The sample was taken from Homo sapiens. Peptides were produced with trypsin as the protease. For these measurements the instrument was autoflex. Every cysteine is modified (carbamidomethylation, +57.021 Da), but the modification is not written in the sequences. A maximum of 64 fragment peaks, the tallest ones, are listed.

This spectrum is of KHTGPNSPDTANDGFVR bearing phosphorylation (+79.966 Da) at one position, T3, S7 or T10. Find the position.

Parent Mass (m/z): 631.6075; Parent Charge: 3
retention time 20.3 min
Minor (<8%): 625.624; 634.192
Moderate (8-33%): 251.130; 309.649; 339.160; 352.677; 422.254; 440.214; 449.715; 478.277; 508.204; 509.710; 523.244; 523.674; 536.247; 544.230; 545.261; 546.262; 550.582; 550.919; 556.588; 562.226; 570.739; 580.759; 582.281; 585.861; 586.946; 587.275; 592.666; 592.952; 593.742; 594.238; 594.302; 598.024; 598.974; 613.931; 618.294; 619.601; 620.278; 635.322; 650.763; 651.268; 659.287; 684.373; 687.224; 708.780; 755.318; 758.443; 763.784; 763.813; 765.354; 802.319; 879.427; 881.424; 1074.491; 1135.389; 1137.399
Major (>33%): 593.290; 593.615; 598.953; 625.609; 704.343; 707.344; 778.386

The site is S7, that is, KHTGPNS(ph)PDTANDGFVR. The evidence from y10^2 at 546.262, b7 at 802.319 and y8 at 879.427 fits S7 and not T10. S7 accounts for b6 at 635.322 and y14^2 at 763.813, which T3 cannot do.

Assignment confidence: confident, 98%
Peaks accounted for: 309.649 -> b6-NH3^2, 352.677 -> b7-H3PO4^2, 440.214 -> y8^2, 478.277 -> y4, 546.262 -> y10^2, 580.759 -> y11-H3PO4^2, 593.290 -> y5, 593.742 -> b11^2, 594.238 -> b11^2 isotope, 598.953 -> p-H3PO4^3, 618.294 -> b6-NH3, 625.609 -> p-H2O^3, 635.322 -> b6, 650.763 -> b12^2, 659.287 -> b13-H3PO4^2, 704.343 -> b7-H3PO4, 707.344 -> y6, 755.318 -> y14-NH3^2, 763.813 -> y14^2, 765.354 -> y15-H3PO4^2, 778.386 -> y7, 802.319 -> b7, 879.427 -> y8, 1074.491 -> y10-NH3